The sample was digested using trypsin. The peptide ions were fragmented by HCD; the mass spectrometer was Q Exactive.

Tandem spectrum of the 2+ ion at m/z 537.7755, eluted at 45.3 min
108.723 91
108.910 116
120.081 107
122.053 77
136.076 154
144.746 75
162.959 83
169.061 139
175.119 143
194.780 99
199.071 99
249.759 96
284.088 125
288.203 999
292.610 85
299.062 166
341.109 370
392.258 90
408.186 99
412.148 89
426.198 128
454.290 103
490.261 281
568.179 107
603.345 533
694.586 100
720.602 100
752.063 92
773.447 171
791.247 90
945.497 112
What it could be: {"EGDGLLSDIR": "99%"}
Mods: none | Formula: C44H75N13O18 | Calculated monoisotopic mass: 1073.5353 Da | Error: +1.1 ppm | Share of listed intensity explained: 56% | Bonds covered: 6 of 9 | Measured neutral mass: 1073.536 Da
Peak labels: 169.06 (b2-H2O); 175.12 (y1); 284.09 (b3-H2O); 288.20 (y2); 341.11 (b4-H2O); 490.26 (y4); 603.35 (y5); 773.45 (y7); 945.50 (y9)